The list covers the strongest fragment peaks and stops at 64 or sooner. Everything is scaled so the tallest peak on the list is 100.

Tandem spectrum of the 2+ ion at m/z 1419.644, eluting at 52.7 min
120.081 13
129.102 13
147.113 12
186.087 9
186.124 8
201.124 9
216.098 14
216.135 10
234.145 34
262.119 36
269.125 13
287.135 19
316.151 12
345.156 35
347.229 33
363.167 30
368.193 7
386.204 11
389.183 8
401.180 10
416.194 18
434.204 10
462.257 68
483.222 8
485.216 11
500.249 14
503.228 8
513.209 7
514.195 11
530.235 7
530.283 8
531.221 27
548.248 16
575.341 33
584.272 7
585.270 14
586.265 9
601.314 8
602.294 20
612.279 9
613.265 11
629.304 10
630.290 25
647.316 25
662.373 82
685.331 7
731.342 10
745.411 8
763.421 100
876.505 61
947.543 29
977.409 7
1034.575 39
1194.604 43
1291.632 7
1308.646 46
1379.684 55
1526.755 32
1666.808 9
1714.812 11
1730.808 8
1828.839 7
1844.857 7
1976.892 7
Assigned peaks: y1 +K = 147.113, y2 +S = 234.145, y3 +L = 347.229, y4 +D = 462.257, y5 +L = 575.341, y6 +S = 662.373, y7 +T = 763.421, y8 +L = 876.505, y9 +A = 947.543, y10 +S = 1034.575, y11 +C[+57.0215] = 1194.604, y12 +N = 1308.646, y13 +A = 1379.684, y14 +F = 1526.755, y16 +GM[+15.9949] = 1730.808, y17 +N = 1844.857, b2 +FN = 262.119, b3 +T = 363.167, b4 +A = 434.204, b5 +N = 548.248, b6 +V = 647.316, y1-H2O = 129.102, y2-H2O = 216.135, y7-H2O = 745.411, y12-NH3 = 1291.632, y16-CH4SO = 1666.808, b3-H2O = 345.156, b4-H2O = 416.194, b5-H2O = 530.235, b5-NH3 = 531.221, b6-H2O = 629.304, b6-NH3 = 630.290, b7-NH3 = 731.342, b9-NH3 = 977.409, internal AN = 186.087, internal VT = 201.124, internal NT = 216.098, internal NTA-H2O = 269.125, internal NTA = 287.135, internal VTD = 316.151, internal TANV = 386.204, internal NTAN = 401.180, Imm-F = 120.081
Best candidate: FNTANVTDMNGM[+15.9949]FANC[+57.0215]SALTSLDLSK
How sure: 80%
Alternatives: FNTANVTDM[+15.9949]NGMFANC[+57.0215]SALTSLDLSK (15%)
Measured neutral mass: 2837.273 Da

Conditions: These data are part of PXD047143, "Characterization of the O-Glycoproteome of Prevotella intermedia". Derived from Prevotella intermedia ATCC 25611 = DSM 20706. The sample was digested using trypsin. Analysis was carried out on Orbitrap Fusion Lumos.